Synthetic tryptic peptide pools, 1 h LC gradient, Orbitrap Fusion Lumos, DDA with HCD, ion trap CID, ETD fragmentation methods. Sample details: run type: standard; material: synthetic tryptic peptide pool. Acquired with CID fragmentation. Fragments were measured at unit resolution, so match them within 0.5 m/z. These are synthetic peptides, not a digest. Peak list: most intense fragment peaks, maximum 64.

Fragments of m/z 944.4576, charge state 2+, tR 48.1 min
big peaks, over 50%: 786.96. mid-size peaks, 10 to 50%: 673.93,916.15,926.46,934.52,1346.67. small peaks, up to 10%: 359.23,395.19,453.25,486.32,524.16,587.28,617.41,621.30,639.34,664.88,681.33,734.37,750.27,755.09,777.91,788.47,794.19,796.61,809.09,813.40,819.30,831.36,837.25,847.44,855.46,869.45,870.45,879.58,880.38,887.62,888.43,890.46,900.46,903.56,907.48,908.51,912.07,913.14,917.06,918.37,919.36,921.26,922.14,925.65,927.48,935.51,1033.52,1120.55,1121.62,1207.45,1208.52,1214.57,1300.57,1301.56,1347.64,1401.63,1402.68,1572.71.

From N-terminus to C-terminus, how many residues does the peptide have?
It contains 16 residues.

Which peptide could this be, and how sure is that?
EWPEPESVSLM(ox)EVLAR
Confidence: confident
Alternatives: none in contention

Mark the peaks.
y14++	786.96
y12++	673.93
y12+	1346.67
y8+	934.52
a8+	926.46
y10+	1120.55
y12+ 13C	1347.64
y9+	1033.52
b6-H2O+	750.27
y14+	1572.71
y14-H2O++	777.91
y5+	587.28
y6+	734.37
y12-H2O++	664.88
y7+	847.44
y3+	359.23
b4-H2O+	524.16
b5-H2O+	621.30
y10+ 13C	1121.62
b11+	1301.56

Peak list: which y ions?
y3, y5, y6, y7, y8, y9, y10, y12 and y14.

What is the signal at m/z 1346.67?
The signal at m/z 1346.67 is annotated y12+: the last 12 residues (PESVSLMEVLAR), charge 1+.

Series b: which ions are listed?
b11.